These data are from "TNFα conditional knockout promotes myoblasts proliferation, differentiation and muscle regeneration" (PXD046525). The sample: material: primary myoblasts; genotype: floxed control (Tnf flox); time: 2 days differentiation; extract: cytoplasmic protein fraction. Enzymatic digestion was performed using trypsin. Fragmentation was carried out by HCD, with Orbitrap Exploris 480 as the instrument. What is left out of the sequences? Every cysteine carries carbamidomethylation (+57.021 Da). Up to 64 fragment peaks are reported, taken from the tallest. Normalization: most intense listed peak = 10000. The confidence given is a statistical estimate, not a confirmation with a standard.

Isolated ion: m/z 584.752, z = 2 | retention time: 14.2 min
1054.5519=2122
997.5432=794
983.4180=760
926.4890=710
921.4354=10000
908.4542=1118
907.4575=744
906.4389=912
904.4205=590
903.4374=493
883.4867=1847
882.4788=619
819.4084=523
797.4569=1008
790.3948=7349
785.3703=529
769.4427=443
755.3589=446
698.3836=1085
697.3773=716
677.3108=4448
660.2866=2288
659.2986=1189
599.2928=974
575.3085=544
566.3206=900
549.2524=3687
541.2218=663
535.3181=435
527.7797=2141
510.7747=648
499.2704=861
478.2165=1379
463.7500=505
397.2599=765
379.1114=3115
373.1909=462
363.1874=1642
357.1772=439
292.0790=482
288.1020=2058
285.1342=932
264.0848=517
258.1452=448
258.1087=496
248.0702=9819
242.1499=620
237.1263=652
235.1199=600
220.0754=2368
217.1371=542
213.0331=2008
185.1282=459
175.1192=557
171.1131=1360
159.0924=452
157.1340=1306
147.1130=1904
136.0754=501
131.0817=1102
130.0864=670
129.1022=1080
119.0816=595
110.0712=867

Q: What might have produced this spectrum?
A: SCMLQADSEK, 99%

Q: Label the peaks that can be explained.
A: 129.1022 y1-H2O, 130.0864 y1-NH3, 147.1130 y1, 220.0754 a2, 242.1499 internal LQ, 248.0702 b2, 258.1452 y2-H2O, 264.0848 internal CM-CO, 292.0790 internal CM, 363.1874 y3, 373.1909 internal MLQ, 379.1114 b3, 478.2165 y4, 549.2524 y5, 659.2986 y6-H2O, 660.2866 y6-NH3, 677.3108 y6, 790.3948 y7, 921.4354 y8